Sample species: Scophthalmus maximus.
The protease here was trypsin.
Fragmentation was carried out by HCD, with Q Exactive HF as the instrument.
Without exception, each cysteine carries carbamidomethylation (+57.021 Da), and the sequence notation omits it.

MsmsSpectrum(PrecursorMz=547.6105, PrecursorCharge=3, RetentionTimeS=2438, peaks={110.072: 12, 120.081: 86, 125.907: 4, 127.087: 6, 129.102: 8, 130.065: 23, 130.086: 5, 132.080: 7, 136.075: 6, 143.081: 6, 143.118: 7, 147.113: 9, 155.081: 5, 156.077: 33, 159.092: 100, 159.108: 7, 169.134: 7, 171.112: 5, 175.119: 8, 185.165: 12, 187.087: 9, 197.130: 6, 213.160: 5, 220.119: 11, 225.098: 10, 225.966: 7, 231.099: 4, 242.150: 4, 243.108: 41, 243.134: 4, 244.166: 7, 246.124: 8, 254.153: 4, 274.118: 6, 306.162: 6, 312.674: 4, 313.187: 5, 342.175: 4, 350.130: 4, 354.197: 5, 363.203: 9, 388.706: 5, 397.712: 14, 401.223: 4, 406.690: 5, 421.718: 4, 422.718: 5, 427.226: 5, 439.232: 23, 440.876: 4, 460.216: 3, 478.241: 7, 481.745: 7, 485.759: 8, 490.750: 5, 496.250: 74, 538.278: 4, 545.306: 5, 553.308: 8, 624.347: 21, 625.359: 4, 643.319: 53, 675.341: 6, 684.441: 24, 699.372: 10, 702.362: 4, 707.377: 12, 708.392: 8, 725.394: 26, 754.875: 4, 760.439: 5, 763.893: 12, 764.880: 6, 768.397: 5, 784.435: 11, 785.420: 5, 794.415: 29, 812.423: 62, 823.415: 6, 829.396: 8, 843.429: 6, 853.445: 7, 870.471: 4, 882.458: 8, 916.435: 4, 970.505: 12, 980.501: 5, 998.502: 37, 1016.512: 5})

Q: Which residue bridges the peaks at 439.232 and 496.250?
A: The difference is 57.018, which corresponds to glycine (G), residue mass 57.021.

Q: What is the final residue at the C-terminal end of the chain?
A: H (histidine).

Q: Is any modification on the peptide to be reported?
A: No modification to report.

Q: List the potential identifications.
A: RPLEGATSWFGPVSH 99%

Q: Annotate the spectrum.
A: 156.077 [y(1) +H], 243.108 [y(2) +S], 342.175 [y(3) +V], 439.232 [y(4) +P], 220.119 [y(4)²⁺], 496.250 [y(5) +G], 643.319 [y(6) +F], 829.396 [y(7) +W], 916.435 [y(8) +S], 553.308 [b(5)], 624.347 [b(6) +A], 312.674 [b(6)²⁺], 725.394 [b(7) +T], 363.203 [b(7)²⁺], 812.423 [b(8) +S], 998.502 [b(9) +W], 225.098 [y(2)-H2O], 478.241 [y(5)-H2O], 175.119 [b(3)-H2O²⁺], 707.377 [b(7)-H2O], 354.197 [b(7)-H2O²⁺], 794.415 [b(8)-H2O], 397.712 [b(8)-H2O²⁺], 980.501 [b(9)-H2O], 490.750 [b(9)-H2O²⁺], 784.435 [a(8)], 970.505 [a(9)], 127.087 [GP-CO internal], 155.081 [GP internal], 169.134 [PV-CO internal], 197.130 [PV internal], 243.134 [LE internal], 246.124 [SW-CO internal], 274.118 [SW internal], 110.072 [imm. H], 120.081 [imm. F], 159.092 [imm. W]

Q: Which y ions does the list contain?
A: y1, y2, y3, y4, y5, y6, y7 and y8.

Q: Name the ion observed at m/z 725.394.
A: The ion observed at m/z 725.394 is b(7). It represents the first 7 residues (RPLEGAT), charge 1+.

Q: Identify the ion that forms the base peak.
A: The peak at m/z 159.092 belongs to imm. W, i.e. the immonium ion of tryptophan.

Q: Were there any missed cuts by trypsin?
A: No missed cleavages.